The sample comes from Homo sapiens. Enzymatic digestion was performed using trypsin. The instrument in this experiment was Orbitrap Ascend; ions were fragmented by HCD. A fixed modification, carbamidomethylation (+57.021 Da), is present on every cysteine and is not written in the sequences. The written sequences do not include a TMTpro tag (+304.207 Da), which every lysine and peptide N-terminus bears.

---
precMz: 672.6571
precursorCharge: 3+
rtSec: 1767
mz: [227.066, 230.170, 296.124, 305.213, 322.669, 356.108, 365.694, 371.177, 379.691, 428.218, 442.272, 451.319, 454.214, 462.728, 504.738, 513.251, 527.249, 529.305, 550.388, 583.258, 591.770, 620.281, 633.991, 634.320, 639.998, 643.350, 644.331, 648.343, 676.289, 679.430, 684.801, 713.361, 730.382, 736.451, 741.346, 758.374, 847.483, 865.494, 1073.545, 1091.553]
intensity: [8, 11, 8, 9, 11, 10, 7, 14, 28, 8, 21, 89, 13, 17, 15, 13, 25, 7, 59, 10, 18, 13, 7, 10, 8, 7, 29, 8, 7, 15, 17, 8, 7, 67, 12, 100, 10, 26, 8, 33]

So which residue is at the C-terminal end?
Lysine, written K.

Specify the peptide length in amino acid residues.
It has 12 residues.

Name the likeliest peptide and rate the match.
HSDNPS[+79.9663]EEGEVK (0.99)

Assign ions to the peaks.
y1 = 451.32, y2 = 550.39, y3 = 679.43, y4 = 736.45, y5 = 865.49, b1 = 442.27, b2 = 529.31, b3 = 644.33, b3²⁺ = 322.67, b4 = 758.37, b4²⁺ = 379.69, b5²⁺ = 428.22, y5-H2O = 847.48, b4-NH3 = 741.35, b4-NH3²⁺ = 371.18, b6-H3PO4²⁺ = 462.73, b7-H3PO4²⁺ = 527.25, b8-H3PO4²⁺ = 591.77, b9-H3PO4²⁺ = 620.28, b10-H3PO4²⁺ = 684.80, a4 = 730.38, precursor-H3PO4³⁺ = 640.00, whole tag = 305.21

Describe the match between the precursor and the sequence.
Calculated m/z: 672.6571; error: 0.0 ppm.